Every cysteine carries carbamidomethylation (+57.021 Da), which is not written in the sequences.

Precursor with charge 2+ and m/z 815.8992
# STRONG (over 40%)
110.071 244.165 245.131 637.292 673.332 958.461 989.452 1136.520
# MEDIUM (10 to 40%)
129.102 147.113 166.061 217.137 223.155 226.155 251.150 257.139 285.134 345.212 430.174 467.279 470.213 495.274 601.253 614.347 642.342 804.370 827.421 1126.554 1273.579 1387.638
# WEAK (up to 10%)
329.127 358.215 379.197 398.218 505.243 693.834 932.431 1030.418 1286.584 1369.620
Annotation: 110.071 (imm. H), 129.102 (y1-H2O), 147.113 (y1), 217.137 (a2), 223.155 (IH-CO internal), 226.155 (y2-H2O), 244.165 (y2), 245.131 (b2), 251.150 (IH internal), 257.139 (HF-CO internal), 285.134 (HF internal), 329.127 (PAC internal), 345.212 (y3), 358.215 (b3), 398.218 (IHF internal), 430.174 (PACT internal), 467.279 (a4), 470.213 (HFGQ internal), 495.274 (b4), 505.243 (y4), 614.347 (a5), 637.292 (y11^2), 642.342 (b5), 673.332 (y6), 693.834 (y12^2), 804.370 (y7), 827.421 (b7), 932.431 (y8), 958.461 (b8), 989.452 (y9), 1126.554 (b10), 1136.520 (y10), 1273.579 (y11), 1286.584 (b11), 1369.620 (b12-H2O), 1387.638 (b12)
Hits: {"MLIHFGQMPACTPK": 0.99}
Elemental formula: C72H115N19O18S3
Calculated monoisotopic mass: 1629.7830 Da
Share of listed intensity explained: 97%
Bonds covered: 11 of 13
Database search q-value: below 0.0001
From protein: F-box only protein 40 (FBXO40, Q9UH90)
Protein positions: 317-330
Stretches of unproven order: M1-L2, P9-A10

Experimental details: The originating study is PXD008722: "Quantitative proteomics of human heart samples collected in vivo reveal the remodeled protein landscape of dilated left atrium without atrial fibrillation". Sample organism: Homo sapiens. Digestion enzyme: trypsin. Acquisition details: instrument Q Exactive, fragmentation HCD.